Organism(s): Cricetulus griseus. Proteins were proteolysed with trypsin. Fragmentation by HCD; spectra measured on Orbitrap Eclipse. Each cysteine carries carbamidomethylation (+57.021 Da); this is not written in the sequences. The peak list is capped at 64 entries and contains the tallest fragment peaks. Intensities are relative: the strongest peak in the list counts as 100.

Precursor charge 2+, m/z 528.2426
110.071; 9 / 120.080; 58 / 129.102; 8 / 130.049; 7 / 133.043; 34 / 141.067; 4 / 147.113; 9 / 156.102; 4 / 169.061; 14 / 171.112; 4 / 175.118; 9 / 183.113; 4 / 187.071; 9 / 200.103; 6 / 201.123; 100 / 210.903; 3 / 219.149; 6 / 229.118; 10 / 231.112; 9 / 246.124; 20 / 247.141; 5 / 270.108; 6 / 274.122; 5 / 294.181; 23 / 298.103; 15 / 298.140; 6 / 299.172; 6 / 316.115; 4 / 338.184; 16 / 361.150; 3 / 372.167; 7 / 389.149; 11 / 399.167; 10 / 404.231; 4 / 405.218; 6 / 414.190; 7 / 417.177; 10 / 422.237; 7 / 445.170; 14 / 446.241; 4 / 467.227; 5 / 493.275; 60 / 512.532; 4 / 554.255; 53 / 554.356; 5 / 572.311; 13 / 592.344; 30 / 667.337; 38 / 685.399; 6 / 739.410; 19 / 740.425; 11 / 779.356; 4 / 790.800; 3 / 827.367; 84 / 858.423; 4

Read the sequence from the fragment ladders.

For precursor m/z 528.2426 and charge 2+: neutral mass 1054.471 Da.

y-ion series, C-terminus onward, starting at 19.018 (water plus a proton):
y1 175.118: +156.100 = R
y2 338.184: +163.066 = Y
y3 467.227: +129.043 = E
y4 554.255: +87.028 = S
y5 667.337: +113.082 = L/I
y6 827.367: +160.030 = C(+57.02)
From the last y ion to the whole peptide (MH+): 228.11 = possibly D + L/I, or E + V, or M + P

b series from the N-terminal end, starting value H+ (1.007):
b2 229.118: +228.111 = possibly D + L/I, or E + V, or M + P
b3 389.149: +160.031 = C(+57.02)

What the steps support is [gap 228.111]CLSEYR; they leave the rest open. Mass does not tell L from I, so L stands for either.

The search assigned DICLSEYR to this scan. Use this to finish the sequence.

- DI: calculated 228.111, observed 228.111
Peptide mass: 1054.475 Da (calculated).

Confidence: 0.99
Peaks accounted for:
  133.043 imm. C(cam)
  175.118 y1+
  201.123 a2+
  229.118 b2+
  246.124 int. IC-CO
  274.122 int. IC
  338.184 y2+
  361.150 a3+
  389.149 b3+
  414.190 y6++
  467.227 y3+
  554.255 y4+
  667.337 y5+
  827.367 y6+
Probable second peptide in the scan: EGEFVAQFK (2+, m/z 527.76): y1+ 147.113, b2+ 187.071, y2+ 294.181, b3+ 316.115, y3+ 422.237, y4+ 493.275, y5+ 592.344, y6+ 739.410